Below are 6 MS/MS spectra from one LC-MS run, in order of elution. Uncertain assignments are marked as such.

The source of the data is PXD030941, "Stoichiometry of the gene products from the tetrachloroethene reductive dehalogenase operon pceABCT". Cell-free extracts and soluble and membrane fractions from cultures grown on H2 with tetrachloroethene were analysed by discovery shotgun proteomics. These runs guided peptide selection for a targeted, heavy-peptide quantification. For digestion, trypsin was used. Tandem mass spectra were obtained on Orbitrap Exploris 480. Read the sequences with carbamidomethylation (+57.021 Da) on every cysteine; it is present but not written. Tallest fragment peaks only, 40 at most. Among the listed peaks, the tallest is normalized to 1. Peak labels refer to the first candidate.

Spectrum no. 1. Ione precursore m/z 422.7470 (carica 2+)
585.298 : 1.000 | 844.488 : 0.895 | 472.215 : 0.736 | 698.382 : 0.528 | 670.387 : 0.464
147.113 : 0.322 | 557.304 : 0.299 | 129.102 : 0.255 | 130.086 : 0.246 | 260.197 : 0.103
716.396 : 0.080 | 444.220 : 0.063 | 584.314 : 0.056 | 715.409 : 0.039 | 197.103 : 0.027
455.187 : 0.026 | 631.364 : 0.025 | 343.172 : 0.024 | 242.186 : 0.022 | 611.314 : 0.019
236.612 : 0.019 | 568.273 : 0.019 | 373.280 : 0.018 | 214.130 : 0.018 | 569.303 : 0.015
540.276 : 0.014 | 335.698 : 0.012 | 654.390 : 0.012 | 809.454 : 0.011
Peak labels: 147.113 y1 +K; 260.197 y2 +L; 373.280 y3 +I; 631.364 y5 +EE; 214.130 b2 +GR; 343.172 b3 +E; 472.215 b4 +E; 236.612 b4^2; 585.298 b5 +I; 698.382 b6 +L; 129.102 y1-H2O; 130.086 y1-NH3; 242.186 y2-H2O; 197.103 b2-NH3; 455.187 b4-NH3; 568.273 b5-NH3; 444.220 a4; 557.304 a5; 670.387 a6; 844.488 precursor
ID: GREEILK
Certainty: 85%
Competing matches: none of these (prob. 15%)
PTMs: none
Monoisotopic mass: 843.4814 Da
Error: -2.3 ppm
Intensity explained: 95%
Observed mass: 843.479 Da

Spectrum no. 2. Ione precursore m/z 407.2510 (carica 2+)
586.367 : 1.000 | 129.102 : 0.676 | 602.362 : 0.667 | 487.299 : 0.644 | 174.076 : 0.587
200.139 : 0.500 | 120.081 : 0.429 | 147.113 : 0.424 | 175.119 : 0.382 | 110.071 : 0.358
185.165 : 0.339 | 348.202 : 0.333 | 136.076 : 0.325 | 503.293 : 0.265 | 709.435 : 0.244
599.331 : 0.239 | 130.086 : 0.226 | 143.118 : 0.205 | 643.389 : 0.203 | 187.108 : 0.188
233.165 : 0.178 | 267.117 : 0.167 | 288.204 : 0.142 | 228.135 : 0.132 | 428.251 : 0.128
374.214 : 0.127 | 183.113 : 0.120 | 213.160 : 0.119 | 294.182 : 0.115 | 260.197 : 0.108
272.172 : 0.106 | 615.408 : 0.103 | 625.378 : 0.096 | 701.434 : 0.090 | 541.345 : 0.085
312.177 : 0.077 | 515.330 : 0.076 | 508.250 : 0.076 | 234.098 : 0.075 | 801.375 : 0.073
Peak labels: 175.119 y1 +R; 374.214 y3 +QA; 487.299 y4 +I; 586.367 y5 +V; 228.135 b2 +NL; 200.139 a2
ID: NLVIQAR
Certainty: 60%
Competing matches: none of these (prob. 40%)
Observed mass: 812.487 Da

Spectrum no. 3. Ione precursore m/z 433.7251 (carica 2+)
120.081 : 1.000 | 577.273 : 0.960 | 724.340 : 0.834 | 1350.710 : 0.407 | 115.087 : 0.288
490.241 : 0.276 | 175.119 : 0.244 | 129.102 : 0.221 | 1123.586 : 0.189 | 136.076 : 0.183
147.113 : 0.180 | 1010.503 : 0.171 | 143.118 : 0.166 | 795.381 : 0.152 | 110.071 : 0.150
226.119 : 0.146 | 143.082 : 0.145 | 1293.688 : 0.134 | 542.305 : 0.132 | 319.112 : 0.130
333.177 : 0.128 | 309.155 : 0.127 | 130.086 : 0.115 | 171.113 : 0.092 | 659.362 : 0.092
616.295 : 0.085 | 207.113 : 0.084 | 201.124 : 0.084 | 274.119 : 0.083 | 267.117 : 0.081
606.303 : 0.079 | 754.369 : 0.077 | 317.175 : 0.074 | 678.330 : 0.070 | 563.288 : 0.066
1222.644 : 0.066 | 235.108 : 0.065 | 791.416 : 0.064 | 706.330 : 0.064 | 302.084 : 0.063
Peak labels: 147.113 y1 +K; 563.288 y5; 129.102 y1-H2O; 130.086 y1-NH3; 120.081 imm. F
ID: FGVGVEMK
Certainty: 60%
Competing matches: none of these (prob. 40%)
Observed mass: 865.436 Da
Probable co-eluting peptide: IGLPGAVLTHRPADGEK (4+), giving 171.113 b2; 333.177 y3; 616.295 y6; 1010.503 y9; 1123.586 y10; 1293.688 y12; 1350.710 y13

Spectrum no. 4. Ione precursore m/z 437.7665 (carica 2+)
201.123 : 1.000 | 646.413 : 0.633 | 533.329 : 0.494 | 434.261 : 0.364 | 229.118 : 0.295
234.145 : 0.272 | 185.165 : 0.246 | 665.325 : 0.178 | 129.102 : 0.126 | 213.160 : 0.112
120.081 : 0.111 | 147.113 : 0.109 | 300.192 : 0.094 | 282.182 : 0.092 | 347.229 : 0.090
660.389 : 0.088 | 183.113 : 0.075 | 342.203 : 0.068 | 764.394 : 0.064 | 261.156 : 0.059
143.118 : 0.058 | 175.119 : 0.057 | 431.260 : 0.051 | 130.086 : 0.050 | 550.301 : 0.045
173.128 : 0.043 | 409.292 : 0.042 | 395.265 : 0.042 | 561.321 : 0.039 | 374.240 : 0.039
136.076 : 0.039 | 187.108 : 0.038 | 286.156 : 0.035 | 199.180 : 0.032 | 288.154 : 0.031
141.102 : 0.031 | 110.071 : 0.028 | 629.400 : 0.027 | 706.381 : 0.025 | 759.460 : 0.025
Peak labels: nothing assigned
ID: unknown
Observed mass: 873.518 Da

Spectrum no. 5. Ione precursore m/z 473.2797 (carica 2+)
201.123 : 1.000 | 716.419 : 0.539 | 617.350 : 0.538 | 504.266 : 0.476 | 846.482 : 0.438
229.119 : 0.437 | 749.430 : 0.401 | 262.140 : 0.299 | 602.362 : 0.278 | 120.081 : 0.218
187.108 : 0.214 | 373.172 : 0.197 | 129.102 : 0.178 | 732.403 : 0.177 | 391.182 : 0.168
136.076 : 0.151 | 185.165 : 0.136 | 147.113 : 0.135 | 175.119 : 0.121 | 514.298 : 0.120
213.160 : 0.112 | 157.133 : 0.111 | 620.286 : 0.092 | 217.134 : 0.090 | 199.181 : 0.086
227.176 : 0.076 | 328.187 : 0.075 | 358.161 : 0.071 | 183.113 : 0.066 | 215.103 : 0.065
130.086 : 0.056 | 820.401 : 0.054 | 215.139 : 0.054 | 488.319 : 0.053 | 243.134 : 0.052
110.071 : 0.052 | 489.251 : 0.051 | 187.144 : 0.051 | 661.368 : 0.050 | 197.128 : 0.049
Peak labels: 175.119 y1 +R; 488.319 y4 +SIL; 602.362 y5 +N; 749.430 y6 +F; 846.482 y7 +P; 197.128 b2 +VP; 732.403 y6-NH3; 120.081 imm. F
ID: VPFNSILR
Certainty: 95%
Competing matches: none close
PTMs: none
Monoisotopic mass: 944.5444 Da
Error: +0.5 ppm
Intensity explained: 23%
Observed mass: 944.545 Da

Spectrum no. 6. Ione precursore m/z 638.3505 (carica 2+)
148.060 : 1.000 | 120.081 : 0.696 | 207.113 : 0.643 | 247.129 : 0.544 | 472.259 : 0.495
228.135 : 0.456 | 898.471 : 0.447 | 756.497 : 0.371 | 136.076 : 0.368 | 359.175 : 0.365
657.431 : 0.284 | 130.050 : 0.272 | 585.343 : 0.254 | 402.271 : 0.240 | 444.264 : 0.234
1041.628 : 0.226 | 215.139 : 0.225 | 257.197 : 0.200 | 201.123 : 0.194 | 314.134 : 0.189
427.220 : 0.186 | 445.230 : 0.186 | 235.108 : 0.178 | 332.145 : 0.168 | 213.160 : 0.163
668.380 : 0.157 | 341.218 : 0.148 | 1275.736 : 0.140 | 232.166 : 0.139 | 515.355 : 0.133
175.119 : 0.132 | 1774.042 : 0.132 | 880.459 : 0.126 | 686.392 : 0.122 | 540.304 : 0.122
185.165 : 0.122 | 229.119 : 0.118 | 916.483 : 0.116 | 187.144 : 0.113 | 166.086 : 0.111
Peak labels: nothing assigned
ID: no peptide assigned
Observed mass: 1274.686 Da